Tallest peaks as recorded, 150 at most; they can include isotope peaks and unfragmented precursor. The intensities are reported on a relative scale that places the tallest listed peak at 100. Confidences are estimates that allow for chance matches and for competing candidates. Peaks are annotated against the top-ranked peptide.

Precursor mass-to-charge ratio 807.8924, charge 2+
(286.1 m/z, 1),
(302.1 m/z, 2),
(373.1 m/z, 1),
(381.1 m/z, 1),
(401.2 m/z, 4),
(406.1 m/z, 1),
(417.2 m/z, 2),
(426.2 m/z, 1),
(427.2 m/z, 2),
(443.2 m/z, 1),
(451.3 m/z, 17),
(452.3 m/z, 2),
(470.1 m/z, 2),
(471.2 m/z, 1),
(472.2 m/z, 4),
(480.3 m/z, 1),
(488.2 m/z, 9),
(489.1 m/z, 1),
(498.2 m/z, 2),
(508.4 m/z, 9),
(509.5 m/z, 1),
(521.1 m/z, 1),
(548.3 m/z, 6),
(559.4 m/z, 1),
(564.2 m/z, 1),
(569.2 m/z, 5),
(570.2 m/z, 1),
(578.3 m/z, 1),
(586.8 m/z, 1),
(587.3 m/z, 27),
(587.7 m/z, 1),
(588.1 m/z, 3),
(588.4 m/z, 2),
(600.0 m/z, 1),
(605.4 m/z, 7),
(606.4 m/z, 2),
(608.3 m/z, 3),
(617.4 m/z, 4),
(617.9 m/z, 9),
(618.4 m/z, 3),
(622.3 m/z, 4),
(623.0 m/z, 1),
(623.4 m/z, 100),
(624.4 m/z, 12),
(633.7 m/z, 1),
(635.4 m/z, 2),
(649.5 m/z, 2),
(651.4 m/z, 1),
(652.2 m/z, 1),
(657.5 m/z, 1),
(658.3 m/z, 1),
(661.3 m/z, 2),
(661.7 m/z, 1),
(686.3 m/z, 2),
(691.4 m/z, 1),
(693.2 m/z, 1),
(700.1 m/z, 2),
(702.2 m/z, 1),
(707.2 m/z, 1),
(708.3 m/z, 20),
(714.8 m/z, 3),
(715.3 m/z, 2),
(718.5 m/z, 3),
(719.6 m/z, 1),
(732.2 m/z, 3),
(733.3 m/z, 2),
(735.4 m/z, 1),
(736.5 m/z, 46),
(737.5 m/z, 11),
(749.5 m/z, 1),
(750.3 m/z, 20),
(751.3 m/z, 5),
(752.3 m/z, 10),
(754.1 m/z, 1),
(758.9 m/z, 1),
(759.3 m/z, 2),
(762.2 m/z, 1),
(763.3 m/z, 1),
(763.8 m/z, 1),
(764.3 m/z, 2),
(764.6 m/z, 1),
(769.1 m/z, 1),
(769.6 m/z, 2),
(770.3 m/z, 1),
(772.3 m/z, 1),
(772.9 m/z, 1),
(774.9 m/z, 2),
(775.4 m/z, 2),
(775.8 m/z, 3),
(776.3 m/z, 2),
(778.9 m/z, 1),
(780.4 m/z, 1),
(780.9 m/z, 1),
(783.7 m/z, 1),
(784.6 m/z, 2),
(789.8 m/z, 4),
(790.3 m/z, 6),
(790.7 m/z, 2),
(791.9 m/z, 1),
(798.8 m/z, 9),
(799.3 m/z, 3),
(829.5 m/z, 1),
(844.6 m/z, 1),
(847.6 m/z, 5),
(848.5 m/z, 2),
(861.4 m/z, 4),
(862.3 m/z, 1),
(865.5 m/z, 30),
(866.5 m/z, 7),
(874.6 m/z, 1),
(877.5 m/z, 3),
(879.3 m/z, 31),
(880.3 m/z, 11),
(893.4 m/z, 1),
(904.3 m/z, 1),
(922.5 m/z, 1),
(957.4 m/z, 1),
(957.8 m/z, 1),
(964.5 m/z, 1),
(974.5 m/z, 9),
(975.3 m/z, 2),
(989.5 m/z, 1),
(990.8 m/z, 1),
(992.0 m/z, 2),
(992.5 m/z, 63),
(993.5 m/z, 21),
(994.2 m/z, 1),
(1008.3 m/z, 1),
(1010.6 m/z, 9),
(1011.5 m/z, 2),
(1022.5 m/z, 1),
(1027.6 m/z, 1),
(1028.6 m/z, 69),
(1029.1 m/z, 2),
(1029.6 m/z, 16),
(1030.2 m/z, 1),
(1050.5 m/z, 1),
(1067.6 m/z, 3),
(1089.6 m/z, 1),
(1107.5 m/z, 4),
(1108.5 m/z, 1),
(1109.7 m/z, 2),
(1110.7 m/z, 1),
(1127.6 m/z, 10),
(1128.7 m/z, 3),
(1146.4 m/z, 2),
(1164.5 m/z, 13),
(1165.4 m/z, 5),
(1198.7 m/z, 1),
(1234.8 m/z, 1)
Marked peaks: y3 at 623.4, y6 at 1028.6, b9 at 992.5, y4 at 736.5, b8 at 879.3, y5 at 865.5, b6 at 587.3, b9 iso1 at 993.5, b7 at 750.3, y1 at 451.3, b11 at 1164.5, y3 iso1 at 624.4, y4 iso1 at 737.5, b8 iso1 at 880.3, y7 at 1127.6, b9-H2O at 974.5, b5 at 488.2, y2 at 508.4, y6-H2O at 1010.6, precursor-H2O²⁺ at 798.8, y5 iso1 at 866.5, y3-H2O at 605.4, b6-H2O at 569.2, b11 iso1 at 1165.4, b7 iso1 at 751.3, y5-H2O at 847.6, b8-H2O at 861.4, b10 at 1107.5, y4-H2O at 718.5, y7 iso1 at 1128.7, b7-H2O at 732.2, b9-H2O iso1 at 975.3, b11-H2O at 1146.4, y7-H2O at 1109.7, y1 iso1 at 452.3, b7-H2O iso1 at 733.3, y2 iso1 at 509.5, b10 iso1 at 1108.5, b8-H2O iso1 at 862.3, b5 iso1 at 489.1, y7-H2O iso1 at 1110.7, y4-H2O iso1 at 719.6, b6-H2O iso1 at 570.2
First choice: DADDAVYELDGK[+304.2071], probability 0.99
Modifications: a TMTpro tag on K12; Elemental formula: C63[13C]7H108N14[15N]2O27; Calculated monoisotopic mass: 1613.7745 Da; Precursor error: -2.7 ppm; Explained intensity: 73%; Protein: Serine/arginine-rich splicing factor 5 (SRSF5, Q13243); Neutral mass: 1613.770 Da; Order not fixed by the main ion series: D1-A5

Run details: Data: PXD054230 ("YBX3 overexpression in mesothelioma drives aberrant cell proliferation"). The sample is from Homo sapiens. Sample details: material: cultured cells; extract: OOPS interface (RNA-bound proteins); mixed conditions: mesothelioma patient-derived cell lines 7T, 8T, 13T and healthy primary control cells. The digestion used trypsin. Peptides were fragmented with CID and the spectra were recorded on Orbitrap Fusion Lumos. Low-resolution MS/MS; allow 0.5 m/z on fragment masses.